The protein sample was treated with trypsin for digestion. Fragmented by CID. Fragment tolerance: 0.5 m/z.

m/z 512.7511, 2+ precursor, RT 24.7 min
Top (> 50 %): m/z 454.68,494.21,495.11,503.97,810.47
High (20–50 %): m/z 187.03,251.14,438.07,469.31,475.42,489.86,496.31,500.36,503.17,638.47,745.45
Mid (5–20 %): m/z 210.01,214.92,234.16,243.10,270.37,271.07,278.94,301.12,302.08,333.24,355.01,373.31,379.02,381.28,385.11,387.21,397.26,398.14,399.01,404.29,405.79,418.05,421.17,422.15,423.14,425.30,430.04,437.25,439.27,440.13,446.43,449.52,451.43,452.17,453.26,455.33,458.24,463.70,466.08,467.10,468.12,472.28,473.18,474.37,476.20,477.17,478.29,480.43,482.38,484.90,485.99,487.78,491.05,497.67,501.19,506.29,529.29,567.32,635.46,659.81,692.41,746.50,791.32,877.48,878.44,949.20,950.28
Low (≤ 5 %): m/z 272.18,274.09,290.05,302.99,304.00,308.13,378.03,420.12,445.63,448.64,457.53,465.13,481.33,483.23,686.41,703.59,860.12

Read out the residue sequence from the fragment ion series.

Precursor (2+) at m/z 512.7511: neutral mass 1023.488 Da.

y ions in order from the C-terminus, measured from water plus a proton (19.018):
y2 234.16: +215.14 = a gap that may be K/Q + S, or N + T (this step gives no order)
y3 333.24: +99.08 = V
y4 496.31: +163.07 = Y
y5 567.32: +71.01 = A
y6 638.47: +71.15 = A
y7 810.47: +172.00 = D(+57.02)
Whole peptide (MH+) minus the last y ion: 214.02 = a gap that may be D + V, or L/I + T (this step gives no order)

b series, reading in from the N-terminus, initial value a proton (1.007):
b? 387.21: +386.20 = a stretch that the mass alone does not identify
b? 458.24: +71.03 = A
b? 529.29: +71.05 = A
b? 692.41: +163.12 = Y
b? 791.32: +98.91 = V
b? 878.44: +87.12 = S
From the last b ion to the whole peptide (MH+, less water): 128.04 = K/Q

Reading, N- to C-terminus: (214.02 Da)D(cam)AAYVS(K/Q) (unresolved stretches are given as masses).

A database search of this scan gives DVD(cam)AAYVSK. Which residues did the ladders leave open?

Gap 214.02 -> DV (214.095)
Peptide mass: 1023.487 Da (calculated).

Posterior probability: 90%
Fragment assignments:
* 234.16 = y2
* 333.24 = y3
* 387.21 = b3
* 405.79 = y7(2+)
* 440.13 = b4-18
* 455.33 = y8(2+)
* 458.24 = b4
* 496.31 = y4
* 503.97 = prec-18(2+)
* 529.29 = b5
* 567.32 = y5
* 638.47 = y6
* 692.41 = b6
* 791.32 = b7
* 810.47 = y7
* 878.44 = b8